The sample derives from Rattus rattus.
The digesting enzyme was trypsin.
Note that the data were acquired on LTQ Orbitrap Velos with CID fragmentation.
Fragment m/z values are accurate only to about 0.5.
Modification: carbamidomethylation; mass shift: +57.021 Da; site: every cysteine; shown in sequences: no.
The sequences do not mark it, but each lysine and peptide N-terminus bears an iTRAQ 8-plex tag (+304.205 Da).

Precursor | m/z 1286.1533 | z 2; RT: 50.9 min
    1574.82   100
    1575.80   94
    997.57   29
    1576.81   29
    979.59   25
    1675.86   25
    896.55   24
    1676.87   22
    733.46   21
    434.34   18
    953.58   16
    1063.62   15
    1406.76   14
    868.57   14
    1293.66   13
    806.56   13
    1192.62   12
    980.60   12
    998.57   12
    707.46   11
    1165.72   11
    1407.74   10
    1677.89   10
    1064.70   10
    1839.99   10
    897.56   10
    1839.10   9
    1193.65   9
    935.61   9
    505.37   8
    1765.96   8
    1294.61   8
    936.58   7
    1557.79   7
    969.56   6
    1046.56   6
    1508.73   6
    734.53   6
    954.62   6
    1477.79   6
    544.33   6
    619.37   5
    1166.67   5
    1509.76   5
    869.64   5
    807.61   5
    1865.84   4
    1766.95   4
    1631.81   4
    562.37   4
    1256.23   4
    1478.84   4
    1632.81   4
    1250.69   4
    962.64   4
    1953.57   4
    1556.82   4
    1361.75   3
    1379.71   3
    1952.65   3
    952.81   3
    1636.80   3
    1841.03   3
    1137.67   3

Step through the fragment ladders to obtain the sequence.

Precursor m/z = 1286.1533, charge = 2+, neutral mass = 2570.292 Da.

y series, reading in from the C-terminus, initial value water plus a proton (19.018):
y ion 707.46: +688.44 = a stretch of undetermined residues
y ion 806.56: +99.10 = V
y ion 935.61: +129.05 = E
y ion 1063.62: +128.01 = Q
y ion 1192.62: +129.00 = E
y ion 1293.66: +101.04 = T
y ion 1406.76: +113.10 = L/I
y ion 1477.79: +71.03 = A
y ion 1574.82: +97.03 = P
y ion 1675.86: +101.04 = T
y ion 1839.10: +163.24 = Y
Difference between MH+ and the last y ion: 732.20 = a stretch of undetermined residues

b ladder from the N-terminus, baseline proton = 1.007:
b1 434.34: +433.33 = E with the terminal +304.21
b2 505.37: +71.03 = A
b3 562.37: +57.00 = G
b4 619.37: +57.00 = G
b5 733.46: +114.09 = N
b6 896.55: +163.09 = Y
b7 997.57: +101.02 = T
b9 1165.72: +168.15 = a gap (could be A + P, in either order)
b11 1379.71: +213.99 = a gap (could be D + V, or L/I + T, in either order)
b12 1508.73: +129.02 = E
b13 1636.80: +128.07 = Q
b14 1765.96: +129.16 = E

Combined: EAGGNYTPALTEQEV[688.44 Da]. These steps give only the mass of each gap. Read L as L or I.

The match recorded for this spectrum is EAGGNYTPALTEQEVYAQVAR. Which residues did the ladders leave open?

688.44: YAQVAR, 688.366 by calculation
The whole peptide comes to 2570.292 Da, against 2570.292 measured.

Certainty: 0.99
Peaks accounted for: 707.46 = y6, 806.56 = y7 +V, 935.61 = y8 +E, 1063.62 = y9 +Q, 1192.62 = y10 +E, 1293.66 = y11 +T, 1406.76 = y12 +L, 1477.79 = y13 +A, 1574.82 = y14 +P, 1675.86 = y15 +T, 1839.10 = y16 +Y, 434.34 = b1 +E, 505.37 = b2 +A, 562.37 = b3 +G, 619.37 = b4 +G, 733.46 = b5 +N, 896.55 = b6 +Y, 997.57 = b7 +T, 1165.72 = b9 +PA, 1379.71 = b11 +LT, 1508.73 = b12 +E, 1636.80 = b13 +Q, 1765.96 = b14 +E, 1046.56 = y9-NH3, 1556.82 = y14-H2O, 1557.79 = y14-NH3, 979.59 = b7-H2O, 1361.75 = b11-H2O, 868.57 = a6, 969.56 = a7, 1137.67 = a9, 1250.69 = a10, 734.53 = b5 13C, 807.61 = y7 13C, 897.56 = b6 13C, 998.57 = b7 13C, 1064.70 = y9 13C, 1166.67 = b9 13C, 1193.65 = y10 13C, 1294.61 = y11 13C, 1407.74 = y12 13C, 1478.84 = y13 13C, 1509.76 = b12 13C, 1575.80 = y14 13C, 1676.87 = y15 13C, 1766.95 = b14 13C, 1839.99 = y16 13C